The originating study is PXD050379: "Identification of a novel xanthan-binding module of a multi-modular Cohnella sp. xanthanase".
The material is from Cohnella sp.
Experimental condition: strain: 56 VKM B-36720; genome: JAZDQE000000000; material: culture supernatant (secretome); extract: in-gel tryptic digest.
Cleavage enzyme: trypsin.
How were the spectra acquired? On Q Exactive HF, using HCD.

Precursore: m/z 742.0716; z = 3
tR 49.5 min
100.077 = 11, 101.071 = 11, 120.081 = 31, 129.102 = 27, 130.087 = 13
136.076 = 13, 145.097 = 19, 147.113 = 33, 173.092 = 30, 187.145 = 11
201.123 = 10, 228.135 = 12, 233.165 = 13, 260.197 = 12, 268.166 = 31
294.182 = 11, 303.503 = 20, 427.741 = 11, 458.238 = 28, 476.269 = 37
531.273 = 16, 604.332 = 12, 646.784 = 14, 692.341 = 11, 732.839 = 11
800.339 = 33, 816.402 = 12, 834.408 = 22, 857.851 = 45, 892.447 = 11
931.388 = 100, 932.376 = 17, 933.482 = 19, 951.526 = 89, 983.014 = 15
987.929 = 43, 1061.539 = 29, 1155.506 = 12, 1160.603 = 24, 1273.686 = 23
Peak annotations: 147.113 is y1, 260.197 is y2, 604.332 is y5, 427.741 is y7++, 951.526 is y8, 476.269 is y8++, 834.408 is b8, 933.482 is b9, 1061.539 is b10, 531.273 is b10++, 1160.603 is b11, 1273.686 is b12, 983.014 is b18++, 129.102 is y1-H2O, 130.087 is y1-NH3, 816.402 is b8-H2O, 458.238 is b9-H2O++, 201.123 is TV internal, 228.135 is VQ internal, 692.341 is PHITNE internal, 101.071 is immonium Q, 136.076 is immonium Y
Top hit: RGEYLGGTVQVIPHITNEIK
Certainty: 90%
Competing matches: n/a
Molecular formula: C99H162N28O30
Intensity explained: 51%
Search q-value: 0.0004
Residues the ladder does not order: R1-T8, H14-I15, T16-E18